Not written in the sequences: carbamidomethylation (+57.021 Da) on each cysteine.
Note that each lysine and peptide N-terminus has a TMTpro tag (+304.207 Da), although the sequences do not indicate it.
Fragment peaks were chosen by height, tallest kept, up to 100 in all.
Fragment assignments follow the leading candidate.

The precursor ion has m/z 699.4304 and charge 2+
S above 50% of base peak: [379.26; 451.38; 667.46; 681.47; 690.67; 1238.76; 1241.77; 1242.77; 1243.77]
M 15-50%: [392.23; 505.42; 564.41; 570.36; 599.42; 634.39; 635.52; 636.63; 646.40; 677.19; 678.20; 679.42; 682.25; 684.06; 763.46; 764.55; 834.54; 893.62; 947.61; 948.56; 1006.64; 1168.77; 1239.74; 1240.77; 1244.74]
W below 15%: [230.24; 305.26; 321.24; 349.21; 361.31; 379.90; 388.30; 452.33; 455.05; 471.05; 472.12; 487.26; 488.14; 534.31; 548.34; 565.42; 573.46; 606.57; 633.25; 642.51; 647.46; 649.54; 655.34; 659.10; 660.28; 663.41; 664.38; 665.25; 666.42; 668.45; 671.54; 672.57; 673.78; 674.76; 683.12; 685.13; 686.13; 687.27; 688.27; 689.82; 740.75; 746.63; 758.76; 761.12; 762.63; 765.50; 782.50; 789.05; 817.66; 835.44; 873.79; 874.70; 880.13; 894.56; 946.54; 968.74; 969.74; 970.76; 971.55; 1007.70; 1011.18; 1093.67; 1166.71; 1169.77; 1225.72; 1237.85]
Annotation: 451.38: y1 | 564.41: y2 | 635.52: y3 | 764.55: y4 | 893.62: y5 | 1006.64: y6 | 392.23: b1 | 505.42: b2 | 634.39: b3 | 763.46: b4 | 834.54: b5 | 947.61: b6 | 606.57: a3 | 690.67: precursor-H2O++ | 452.33: y1 isotope | 565.42: y2 isotope | 636.63: y3 isotope | 765.50: y4 isotope | 835.44: b5 isotope | 894.56: y5 isotope | 948.56: b6 isotope | 1007.70: y6 isotope
Rank 1: SLEEALK
Posterior probability: 99%
Modifications: only the fixed ones; Chemical formula: C50[13C]14H110N10[15N]4O19; Explained intensity: 30%; Bonds covered: 6 of 6; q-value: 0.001; Protein: Transmembrane protein 214 (TMEM214, Q6NUQ4); Protein's organism: Homo sapiens; Observed mass: 1396.846 Da; Stretches of unproven order: none

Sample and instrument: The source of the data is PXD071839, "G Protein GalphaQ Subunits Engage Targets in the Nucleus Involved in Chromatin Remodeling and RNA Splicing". The sample comes from Homo sapiens. Sample conditions: strain: HEK293A; material: cells; extract: streptavidin pulldown of biotinylated proteins; multiplexed conditions: Galphaq(Q209L)-TurboID, Galphaq(wild type)-TurboID, TurboID-CaaX control. Proteins were cut into peptides with trypsin. Instrument and fragmentation method: Orbitrap Fusion, CID. Fragment tolerance: 0.5 m/z.